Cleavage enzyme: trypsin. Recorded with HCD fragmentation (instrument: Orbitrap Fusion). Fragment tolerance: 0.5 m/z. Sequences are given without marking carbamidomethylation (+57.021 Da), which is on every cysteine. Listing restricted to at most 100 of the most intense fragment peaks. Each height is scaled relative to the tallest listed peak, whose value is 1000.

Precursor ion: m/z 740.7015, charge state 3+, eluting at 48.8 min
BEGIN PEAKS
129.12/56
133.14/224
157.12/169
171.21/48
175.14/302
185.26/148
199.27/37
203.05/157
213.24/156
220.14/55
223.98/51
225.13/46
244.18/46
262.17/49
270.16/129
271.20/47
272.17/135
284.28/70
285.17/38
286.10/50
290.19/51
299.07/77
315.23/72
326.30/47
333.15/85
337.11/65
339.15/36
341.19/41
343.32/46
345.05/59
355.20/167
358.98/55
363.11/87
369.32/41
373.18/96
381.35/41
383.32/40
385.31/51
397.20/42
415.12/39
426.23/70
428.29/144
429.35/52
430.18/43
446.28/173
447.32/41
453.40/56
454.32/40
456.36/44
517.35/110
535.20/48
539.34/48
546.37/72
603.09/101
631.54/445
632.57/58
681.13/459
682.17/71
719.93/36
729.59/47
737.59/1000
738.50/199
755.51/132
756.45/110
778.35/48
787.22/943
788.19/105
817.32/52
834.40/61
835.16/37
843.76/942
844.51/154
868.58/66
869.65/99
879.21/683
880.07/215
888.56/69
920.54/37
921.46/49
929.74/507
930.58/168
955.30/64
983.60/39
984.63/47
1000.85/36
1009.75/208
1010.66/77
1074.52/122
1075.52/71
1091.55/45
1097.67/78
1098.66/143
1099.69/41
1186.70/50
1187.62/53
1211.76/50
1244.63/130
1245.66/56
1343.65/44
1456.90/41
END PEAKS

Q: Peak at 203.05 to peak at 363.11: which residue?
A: Here the gap is 160.06, a match for cysteine (C) with carbamidomethylation with its residue mass of 160.03.

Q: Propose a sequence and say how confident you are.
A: SDCTALVLVGLGEASSVDRDR, 0.99

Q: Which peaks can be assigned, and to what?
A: 157.12 (y1-H2O); 175.14 (y1); 203.05 (b2); 272.17 (y2-H2O); 290.19 (y2); 363.11 (b3); 428.29 (y3-H2O); 429.35 (y3-H2O 13C); 446.28 (y3); 447.32 (y3 13C); 535.20 (b5); 546.37 (y10++); 603.09 (y11++); 631.54 (y12++); 681.13 (y13++); 737.59 (y14++ or b15++); 787.22 (y15++); 834.40 (y7); 843.76 (y16++); 879.21 (y17++); 929.74 (y18++); 1009.75 (y19++); 1074.52 (y10-NH3); 1075.52 (y10-NH3 13C); 1091.55 (y10); 1186.70 (b12); 1244.63 (y12-NH3); 1245.66 (y12-NH3 13C)

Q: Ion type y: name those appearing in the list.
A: y1, y2, y3, y7, y10, y11, y12, y13, y15, y16, y17, y18 and y19.

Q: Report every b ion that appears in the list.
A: b2, b3, b5 and b12.

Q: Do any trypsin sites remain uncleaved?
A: 1 skipped, after R19.

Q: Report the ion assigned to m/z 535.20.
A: m/z 535.20 represents b5, namely the first 5 residues (SDCTA), charge 1+.